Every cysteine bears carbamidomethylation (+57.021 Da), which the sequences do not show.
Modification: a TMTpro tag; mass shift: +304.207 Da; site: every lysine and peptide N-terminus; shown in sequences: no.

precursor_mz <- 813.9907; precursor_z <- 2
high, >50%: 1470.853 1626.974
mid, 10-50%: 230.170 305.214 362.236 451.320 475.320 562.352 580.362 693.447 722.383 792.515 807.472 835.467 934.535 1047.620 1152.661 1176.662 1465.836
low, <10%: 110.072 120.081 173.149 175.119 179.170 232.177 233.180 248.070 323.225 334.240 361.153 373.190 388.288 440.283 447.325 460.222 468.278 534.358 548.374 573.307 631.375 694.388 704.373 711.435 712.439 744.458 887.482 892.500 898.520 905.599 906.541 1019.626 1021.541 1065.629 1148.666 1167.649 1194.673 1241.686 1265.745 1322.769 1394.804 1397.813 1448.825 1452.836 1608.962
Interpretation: GISCLVLEK
Conf.: 99%
Modified residues: only the fixed ones; Molecular formula: C60[13C]14H129N13[15N]4O20S; Monoisotopic mass: 1625.9672 Da; Share of listed intensity explained: 67%; Bonds covered: 8 of 8; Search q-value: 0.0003; Protein match: Isobutyryl-CoA dehydrogenase, mitochondrial (ACAD8, A0A9F2NC77); Location: 210-218; Species: Python bivittatus; Residues whose order the peaks leave open: none
Peaks accounted for: 1626.974 -> precursor; 934.535 -> b6; 451.320 -> y1; 835.467 -> b5; 693.447 -> y3; 1047.620 -> b7; 722.383 -> b4; 580.362 -> y2; 1176.662 -> b8; 475.320 -> b2; 362.236 -> b1; 305.214 -> cleaved tag; 792.515 -> y4; 562.352 -> b3; 1152.661 -> y7; 807.472 -> a5; 447.325 -> a2; 905.599 -> y5; 694.388 -> a4; 906.541 -> a6; 1065.629 -> y6; 704.373 -> b4-H2O; 361.153 -> int ISC; 460.222 -> int SCLV; 1265.745 -> y8; 373.190 -> int CLV; 1148.666 -> a8; 334.240 -> a1; 534.358 -> a3; 1019.626 -> a7; 248.070 -> int SC

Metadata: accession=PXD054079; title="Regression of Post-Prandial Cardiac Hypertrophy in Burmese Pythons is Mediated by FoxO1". This sample is of Python bivittatus origin. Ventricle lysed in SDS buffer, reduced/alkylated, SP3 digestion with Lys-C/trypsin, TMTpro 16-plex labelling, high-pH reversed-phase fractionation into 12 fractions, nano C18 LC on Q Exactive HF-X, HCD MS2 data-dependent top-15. Proteins were subjected to digestion with trypsin. Mass spectrometer used: Q Exactive HF-X. Where isotope peaks gave a fragment's charge, it was converted to its singly charged m/z.